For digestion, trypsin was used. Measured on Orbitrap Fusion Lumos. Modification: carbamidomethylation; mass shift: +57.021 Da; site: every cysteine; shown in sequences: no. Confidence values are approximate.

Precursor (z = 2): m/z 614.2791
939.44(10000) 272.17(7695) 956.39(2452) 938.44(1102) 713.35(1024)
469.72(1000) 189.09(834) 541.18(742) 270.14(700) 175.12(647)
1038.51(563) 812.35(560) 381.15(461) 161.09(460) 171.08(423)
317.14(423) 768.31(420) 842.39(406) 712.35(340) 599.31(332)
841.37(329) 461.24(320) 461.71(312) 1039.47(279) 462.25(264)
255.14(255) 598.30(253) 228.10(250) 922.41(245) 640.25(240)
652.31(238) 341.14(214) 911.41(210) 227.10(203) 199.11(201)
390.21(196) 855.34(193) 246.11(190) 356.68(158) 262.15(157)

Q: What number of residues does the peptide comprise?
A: The peptide is 11 residues long.

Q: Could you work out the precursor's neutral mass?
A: 1226.544 Da; that is (m/z − 1.00728) times 2.

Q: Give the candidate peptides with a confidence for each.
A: TSGAVCHQDPR
Probability correct: 99%

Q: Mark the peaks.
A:
a2: 161.09
b2-H2O: 171.08
y1: 175.12
b2: 189.09
b3-H2O: 228.10
b3: 246.11
y2-NH3: 255.14
y2: 272.17
b4: 317.14
int. QDP: 341.14
int. HQD: 381.15
int. CHQD: 541.18
y6: 812.35
y7: 911.41
b9: 956.39
y9: 1039.47